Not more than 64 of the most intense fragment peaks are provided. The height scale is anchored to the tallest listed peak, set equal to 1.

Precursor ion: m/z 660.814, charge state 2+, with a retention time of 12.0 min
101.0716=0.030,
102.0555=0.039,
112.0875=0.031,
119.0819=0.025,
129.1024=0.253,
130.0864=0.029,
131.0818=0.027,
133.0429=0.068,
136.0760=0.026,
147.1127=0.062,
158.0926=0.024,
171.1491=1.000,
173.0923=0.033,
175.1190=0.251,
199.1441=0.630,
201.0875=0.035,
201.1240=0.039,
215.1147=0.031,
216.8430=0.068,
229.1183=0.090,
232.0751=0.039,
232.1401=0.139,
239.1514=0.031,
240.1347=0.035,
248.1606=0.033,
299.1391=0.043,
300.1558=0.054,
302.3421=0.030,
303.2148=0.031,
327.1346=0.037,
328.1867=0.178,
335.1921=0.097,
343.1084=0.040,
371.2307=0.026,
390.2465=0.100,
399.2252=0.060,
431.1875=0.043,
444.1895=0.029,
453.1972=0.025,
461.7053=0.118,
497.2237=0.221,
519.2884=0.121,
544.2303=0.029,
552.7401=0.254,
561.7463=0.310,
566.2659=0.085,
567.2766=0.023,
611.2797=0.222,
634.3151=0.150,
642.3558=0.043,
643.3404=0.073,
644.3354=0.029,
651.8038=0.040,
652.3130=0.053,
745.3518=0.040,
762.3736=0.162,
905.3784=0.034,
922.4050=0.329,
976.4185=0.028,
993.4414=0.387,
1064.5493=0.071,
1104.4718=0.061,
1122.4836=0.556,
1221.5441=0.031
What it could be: {"VVEAC[Carbamidomethyl]QDESKR": "99%"}
Chemical formula: C52H89N17O21S | Calculated mass: 1319.6140 Da | Intensity explained: 80% | Bond coverage: 10 of 10 | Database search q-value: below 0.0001 | Source protein: Annexin family protein/ alpha-14 giardin (QR46_1529, A0A132NWP7) | Stretches of unproven order: none
Peak labels:
- 175.12: y(1)
- 303.21: y(2)
- 390.25: y(3)
- 519.29: y(4)
- 634.32: y(5)
- 762.37: y(6)
- 922.41: y(7)
- 461.71: y(7)++
- 993.44: y(8)
- 497.22: y(8)++
- 1122.48: y(9)
- 561.75: y(9)++
- 1221.54: y(10)
- 611.28: y(10)++
- 199.14: b(2)
- 328.19: b(3)
- 399.23: b(4)
- 158.09: y(1)-NH3
- 745.35: y(6)-NH3
- 905.38: y(7)-NH3
- 453.20: y(7)-NH3++
- 976.42: y(8)-NH3
- 1104.47: y(9)-H2O
- 552.74: y(9)-H2O++
- 171.15: a(2)
- 371.23: a(4)
- 651.80: precursor-H2O++
- 173.09: EA-CO internal
- 201.09: EA internal
- 201.12: VE-CO internal
- 229.12: VE internal
- 232.08: AC[Carbamidomethyl] internal
- 300.16: VEA internal
- 101.07: Imm-Q
- 102.06: Imm-E
- 112.09: Imm-R-NH3
- 133.04: Imm-C(cam)

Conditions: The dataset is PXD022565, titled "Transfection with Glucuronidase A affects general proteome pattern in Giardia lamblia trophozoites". Origin (species): Giardia duodenalis assemblage B. Experimental condition: strain: WBC6; material: trophozoites; genotype: wild type (untransfected); medium: modified TYI-S-33. Proteolytic enzyme: trypsin. Run on Q Exactive HF, fragmented with HCD.